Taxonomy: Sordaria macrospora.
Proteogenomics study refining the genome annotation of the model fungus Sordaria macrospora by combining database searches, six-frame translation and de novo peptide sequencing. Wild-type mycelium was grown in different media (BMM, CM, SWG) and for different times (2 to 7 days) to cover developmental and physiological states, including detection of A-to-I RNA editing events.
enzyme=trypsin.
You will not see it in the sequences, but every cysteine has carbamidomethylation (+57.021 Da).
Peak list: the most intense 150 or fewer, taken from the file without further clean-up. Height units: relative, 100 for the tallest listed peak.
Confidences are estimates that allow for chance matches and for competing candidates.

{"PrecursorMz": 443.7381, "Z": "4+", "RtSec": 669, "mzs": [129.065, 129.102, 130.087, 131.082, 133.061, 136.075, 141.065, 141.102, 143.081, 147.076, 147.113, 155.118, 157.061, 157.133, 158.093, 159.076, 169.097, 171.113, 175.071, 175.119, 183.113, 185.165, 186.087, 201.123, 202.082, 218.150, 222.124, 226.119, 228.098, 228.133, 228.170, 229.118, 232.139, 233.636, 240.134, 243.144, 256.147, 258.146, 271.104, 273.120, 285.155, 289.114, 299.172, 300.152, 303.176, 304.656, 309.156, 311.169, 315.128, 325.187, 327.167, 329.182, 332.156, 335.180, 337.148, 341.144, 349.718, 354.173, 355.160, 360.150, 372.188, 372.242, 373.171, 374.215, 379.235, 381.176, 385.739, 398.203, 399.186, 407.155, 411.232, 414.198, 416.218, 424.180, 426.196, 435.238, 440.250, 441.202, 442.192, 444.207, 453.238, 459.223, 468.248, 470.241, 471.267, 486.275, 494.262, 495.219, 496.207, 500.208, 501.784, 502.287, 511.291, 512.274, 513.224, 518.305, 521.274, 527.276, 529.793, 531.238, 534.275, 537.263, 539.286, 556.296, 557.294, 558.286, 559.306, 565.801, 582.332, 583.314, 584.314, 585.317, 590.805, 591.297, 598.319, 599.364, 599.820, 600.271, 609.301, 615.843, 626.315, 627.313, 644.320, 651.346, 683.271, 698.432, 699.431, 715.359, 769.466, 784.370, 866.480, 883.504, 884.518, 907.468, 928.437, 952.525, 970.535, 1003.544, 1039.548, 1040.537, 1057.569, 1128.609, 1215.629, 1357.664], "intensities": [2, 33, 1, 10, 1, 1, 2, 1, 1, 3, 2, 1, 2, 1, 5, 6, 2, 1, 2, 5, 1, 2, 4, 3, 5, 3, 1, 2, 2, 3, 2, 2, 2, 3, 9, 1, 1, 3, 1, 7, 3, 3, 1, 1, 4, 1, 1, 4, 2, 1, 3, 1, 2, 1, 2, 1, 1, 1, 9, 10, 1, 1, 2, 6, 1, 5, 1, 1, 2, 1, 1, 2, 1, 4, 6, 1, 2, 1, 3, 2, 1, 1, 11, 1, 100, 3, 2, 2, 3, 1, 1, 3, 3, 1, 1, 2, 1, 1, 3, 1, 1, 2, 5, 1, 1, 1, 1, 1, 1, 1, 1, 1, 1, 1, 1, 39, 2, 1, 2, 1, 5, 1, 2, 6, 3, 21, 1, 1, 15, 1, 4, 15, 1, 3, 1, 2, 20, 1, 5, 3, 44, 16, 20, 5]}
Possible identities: {"EKDLASASSNAVKPAAGR": 0.99}
Elemental formula: C73H126N24O27
Precursor mass error: +0.5 ppm
Matched intensity: 73%
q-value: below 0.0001
Taxon: Sordaria macrospora
Measured neutral mass: 1770.923 Da
Interpreted peaks: y1 +R (175.119); y2 +G (232.139); y3 +A (303.176); y4 +A (374.215); y5 +P (471.267); y6 +K (599.364); y7 +V (698.432); y7 2+ (349.718); y8 +A (769.466); y9 +N (883.504); y10 +S (970.535); y11 +S (1057.569); y12 +A (1128.609); y13 +S (1215.629); b2 +EK (258.146); b3 +D (373.171); b6 +LAS (644.320); b7 +A (715.359); b13 2+ (651.346); y1-NH3 (158.093); y6-NH3 (582.332); y9-NH3 (866.480); y10-H2O (952.525); y11-H2O (1039.548); y11-NH3 (1040.537); y12-NH3 2+ (556.296); y13-NH3 2+ (599.820); b2-H2O (240.134); b3-H2O (355.160); b4-H2O (468.248); b5-H2O (539.286); b6-H2O (626.315); b8-H2O (784.370); int. AG (129.065); int. AS-CO (131.082); int. AS-H2O (141.065); int. PA-CO (141.102); int. AA (143.081); int. SS-CO (147.076); int. SS-H2O (157.061); int. AS (159.076); int. PA (169.097); int. AV (171.113); int. SS (175.071); int. NA (186.087); int. DL-CO (201.123); int. SN (202.082); int. VK (228.170); int. DL (229.118); int. SSN-H2O (271.104); int. SNA (273.120); int. NAV (285.155); int. SSN (289.114); int. ASSN (360.150); int. SNAV (372.188); b6-H2O isotope (627.313); y7 isotope (699.431)